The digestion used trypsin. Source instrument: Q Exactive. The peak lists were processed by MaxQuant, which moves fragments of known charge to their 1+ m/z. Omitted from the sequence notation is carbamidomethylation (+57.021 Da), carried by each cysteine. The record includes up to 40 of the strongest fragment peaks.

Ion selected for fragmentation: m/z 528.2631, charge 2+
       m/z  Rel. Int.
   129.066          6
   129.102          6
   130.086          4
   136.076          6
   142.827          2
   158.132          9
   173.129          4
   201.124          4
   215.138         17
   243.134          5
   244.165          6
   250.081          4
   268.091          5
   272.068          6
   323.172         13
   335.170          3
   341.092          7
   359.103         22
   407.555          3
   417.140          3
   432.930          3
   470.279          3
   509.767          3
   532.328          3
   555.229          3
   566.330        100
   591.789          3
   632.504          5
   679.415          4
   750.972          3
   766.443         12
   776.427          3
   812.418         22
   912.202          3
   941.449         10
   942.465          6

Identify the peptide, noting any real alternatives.
1. ECSLPPQPK	0.99

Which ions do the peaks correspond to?
y1-H2O+ (129.102); y1-NH3+ (130.086); int(SL-CO) (173.129); int(SL) (201.124); y2+ (244.165); b2-H2O+ (272.068); int(PPQ) (323.172); b3-H2O+ (359.103); y5+ (566.330); y6+ (679.415); y7+ (766.443)

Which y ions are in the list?
y2, y5, y6 and y7.

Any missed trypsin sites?
The peptide contains none.

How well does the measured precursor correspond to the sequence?
Compared with the calculated m/z (528.2631), the error amounts to -0.1 ppm.